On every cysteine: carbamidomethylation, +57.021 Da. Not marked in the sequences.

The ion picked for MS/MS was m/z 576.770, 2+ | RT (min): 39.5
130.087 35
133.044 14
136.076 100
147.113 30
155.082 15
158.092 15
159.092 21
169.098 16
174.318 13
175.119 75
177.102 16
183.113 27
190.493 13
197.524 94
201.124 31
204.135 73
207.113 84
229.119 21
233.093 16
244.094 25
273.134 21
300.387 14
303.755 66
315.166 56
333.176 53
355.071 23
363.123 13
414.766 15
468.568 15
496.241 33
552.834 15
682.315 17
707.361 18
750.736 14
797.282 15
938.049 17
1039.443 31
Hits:
* IDQNWYEGK, high, 99%
Mods: none
Elemental formula: C52H73N13O17
Cleavages seen: 7 of 8
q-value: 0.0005
Protein: Sorbin and SH3 domain containing 2 (SORBS2, A0A3Q2H6X9)
Organism: Equus caballus
Neutral mass: 1151.525 Da
Residues the ladder does not order: Q3-N4
Peak identities: {"130.087": "y1-NH3", "136.076": "imm. Y", "147.113": "y1", "159.092": "imm. W", "201.124": "a2", "204.135": "y2", "229.119": "b2", "244.094": "int(DQ)", "315.166": "y3-H2O", "333.176": "y3", "496.241": "y4", "682.315": "y5", "1039.443": "y8"}

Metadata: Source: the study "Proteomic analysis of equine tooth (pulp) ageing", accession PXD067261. The material is from Equus caballus. Sample conditions: material: dental pulp of cheek tooth; extract: guanidine hydrochloride extract. Proteins were digested with trypsin. The instrument was Q Exactive HF.